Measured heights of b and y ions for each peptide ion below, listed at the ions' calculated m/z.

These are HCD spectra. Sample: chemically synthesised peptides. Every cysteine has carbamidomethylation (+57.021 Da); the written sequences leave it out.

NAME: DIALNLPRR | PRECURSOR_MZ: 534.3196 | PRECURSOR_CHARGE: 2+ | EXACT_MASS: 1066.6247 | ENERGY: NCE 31
m/z          int          Annotation
======================================
175.119      24           y1
229.118      30           b2
271.182      2            y4 2+
300.155      34           b3
328.204      3            y5 2+
384.746      8            y6 2+
413.239      5            b4
420.264      29           y7 2+
428.273      17           y3
476.806      100          y8 2+
527.282      5            b5
541.357      6            y4
640.366      3            b6
655.400      17           y5
768.484      10           y6
839.521      14           y7
893.520      11           b8
$$$$

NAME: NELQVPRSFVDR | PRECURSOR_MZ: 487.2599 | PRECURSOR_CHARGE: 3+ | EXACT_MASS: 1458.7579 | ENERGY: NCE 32
m/z          int          Annotation
======================================
175.119      28           y1
244.093      17           b2
312.161      2            y5 2+
357.177      5            b3
389.214      1            y3
390.212      2            y6 2+
438.738      45           y7 2+
488.272      33           y8 2+
536.283      1            y4
552.301      83           y9 2+
608.844      100          y10 2+
673.365      18           y11 2+
$$$$

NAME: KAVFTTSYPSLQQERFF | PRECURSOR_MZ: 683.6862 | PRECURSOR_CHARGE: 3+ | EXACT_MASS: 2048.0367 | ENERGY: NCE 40
m/z          int          Annotation
======================================
166.086      29           y1
200.139      12           b2
299.208      25           b3
313.155      20           y2
446.276      22           b4
469.256      44           y3
547.324      14           b5
576.296      6            y9 2+
598.298      52           y4
648.372      5            b6
726.357      100          y5
735.404      36           b7
854.416      100          y6
898.467      40           b8
967.500      40           y7
1054.532     60           y8
1151.584     45           y9
$$$$

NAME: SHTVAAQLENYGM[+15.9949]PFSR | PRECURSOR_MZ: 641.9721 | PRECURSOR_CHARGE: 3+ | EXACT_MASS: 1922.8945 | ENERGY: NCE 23
m/z          int          Annotation
======================================
175.119      4            y1
225.098      10           b2
253.640      22           y4 2+
262.151      17           y2
284.148      4            b6 2+
348.177      23           b7 2+
404.719      32           b8 2+
437.200      5            y7 2+
469.241      18           b9 2+
494.221      13           y8 2+
496.251      12           b5
506.272      86           y4
526.262      16           b10 2+
558.743      5            y9 2+
567.289      21           b6
607.794      39           b11 2+
615.285      15           y10 2+
636.304      59           b12 2+
653.308      12           y5
695.347      68           b7
709.822      11           b13 2+
710.329      100          y6
808.431      30           b8
873.392      27           y7
937.474      23           b9
987.435      47           y8
1051.517     16           b10
1116.478     15           y9
$$$$

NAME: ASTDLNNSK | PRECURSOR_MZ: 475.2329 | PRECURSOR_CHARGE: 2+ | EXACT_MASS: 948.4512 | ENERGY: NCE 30
m/z          int          Annotation
======================================
147.113      46           y1
159.076      45           b2
234.145      14           y2
345.674      4            y6 2+
348.188      17           y3
375.151      2            b4
396.198      15           y7 2+
439.714      3            y8 2+
462.231      47           y4
575.315      78           y5
690.342      100          y6
791.389      69           y7
878.421      17           y8
$$$$